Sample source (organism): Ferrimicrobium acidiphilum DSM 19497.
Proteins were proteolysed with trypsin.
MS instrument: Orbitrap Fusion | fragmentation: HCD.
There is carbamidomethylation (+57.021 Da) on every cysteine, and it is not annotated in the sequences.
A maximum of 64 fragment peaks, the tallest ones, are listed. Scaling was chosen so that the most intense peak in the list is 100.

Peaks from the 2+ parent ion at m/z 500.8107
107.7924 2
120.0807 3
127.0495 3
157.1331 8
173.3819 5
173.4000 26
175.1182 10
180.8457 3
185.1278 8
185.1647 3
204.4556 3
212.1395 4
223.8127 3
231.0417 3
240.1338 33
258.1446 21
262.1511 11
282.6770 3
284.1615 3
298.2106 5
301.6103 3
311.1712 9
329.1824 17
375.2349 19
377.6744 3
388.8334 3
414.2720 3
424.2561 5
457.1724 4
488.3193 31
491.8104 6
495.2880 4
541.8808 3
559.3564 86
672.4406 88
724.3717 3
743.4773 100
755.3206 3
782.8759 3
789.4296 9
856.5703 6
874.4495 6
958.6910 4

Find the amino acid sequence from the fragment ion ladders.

The uncharged mass of the precursor at m/z 500.8107 (2+) is 999.607 Da.

y ions in order from the C-terminus, measured from water plus a proton (19.018):
y1 175.1182: +156.1004 = R
y2 262.1511: +87.0329 = S
y3 375.2349: +113.0838 = L/I
y4 488.3193: +113.0844 = L/I
y5 559.3564: +71.0371 = A
y6 672.4406: +113.0842 = L/I
y7 743.4773: +71.0367 = A
Going from the last y ion to the whole peptide (MH+): 257.14 = a mass that would fit E + K, or R + T

Starting from a proton (1.007), the b series reads from the N-terminus:
b ion 258.1446: +257.1373 = a mass that would fit E + K, or R + T
b ion 329.1824: +71.0378 = A

So far the sequence reads <gap 257.1373>ALALLSR, with masses in place of the unread parts. L is written for L/I.

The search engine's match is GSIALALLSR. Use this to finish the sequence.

Gap 257.1373 -> GSI (257.138)
The peptide's calculated mass is 999.608 Da.

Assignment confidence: 0.99
Ions assigned:
  743.48 y7
  672.44 y6
  559.36 y5
  240.13 b3-H2O
  488.32 y4
  258.14 b3
  375.23 y3
  329.18 b4
  262.15 y2
  175.12 y1
  311.17 b4-H2O
  157.13 internal IA-CO
  185.13 internal IA
  491.81 precursor-H2O++
  424.26 b5-H2O
  298.21 internal IAL
  495.29 b6-H2O
  127.05 b2-H2O